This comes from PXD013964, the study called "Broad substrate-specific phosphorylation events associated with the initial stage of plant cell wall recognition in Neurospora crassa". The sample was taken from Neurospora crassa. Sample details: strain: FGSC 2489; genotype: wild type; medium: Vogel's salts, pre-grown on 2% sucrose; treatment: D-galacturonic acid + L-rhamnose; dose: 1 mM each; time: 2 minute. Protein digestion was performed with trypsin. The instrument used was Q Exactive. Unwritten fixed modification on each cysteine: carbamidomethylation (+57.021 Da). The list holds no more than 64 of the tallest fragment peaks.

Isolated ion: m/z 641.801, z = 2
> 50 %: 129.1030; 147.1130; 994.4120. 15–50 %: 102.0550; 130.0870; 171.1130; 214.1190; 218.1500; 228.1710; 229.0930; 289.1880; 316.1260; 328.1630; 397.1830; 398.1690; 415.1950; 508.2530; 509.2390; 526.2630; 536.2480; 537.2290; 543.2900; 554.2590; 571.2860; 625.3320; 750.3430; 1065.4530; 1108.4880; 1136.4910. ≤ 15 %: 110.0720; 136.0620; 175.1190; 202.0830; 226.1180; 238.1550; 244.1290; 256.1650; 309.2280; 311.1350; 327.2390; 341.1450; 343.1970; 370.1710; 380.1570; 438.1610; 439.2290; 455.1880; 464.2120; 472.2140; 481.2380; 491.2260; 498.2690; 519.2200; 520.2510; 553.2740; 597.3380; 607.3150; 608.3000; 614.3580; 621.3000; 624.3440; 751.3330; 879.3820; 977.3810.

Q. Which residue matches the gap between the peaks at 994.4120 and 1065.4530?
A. The observed gap, 71.0410, agrees with the residue mass of alanine (A), 71.0371.

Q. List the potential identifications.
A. RYAETEEDAAK
Reliability: confident, 99%

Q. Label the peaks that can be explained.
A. 147.1130 is y1; 218.1500 is y2; 289.1880 is y3; 520.2510 is b4; 621.3000 is b5; 750.3430 is b6; 879.3820 is b7; 994.4120 is b8; 1065.4530 is b9; 1136.4910 is b10; 129.1030 is y1-H2O; 130.0870 is y1-NH3; 1108.4880 is y10-H2O; 977.3810 is b8-NH3; 102.0550 is E immonium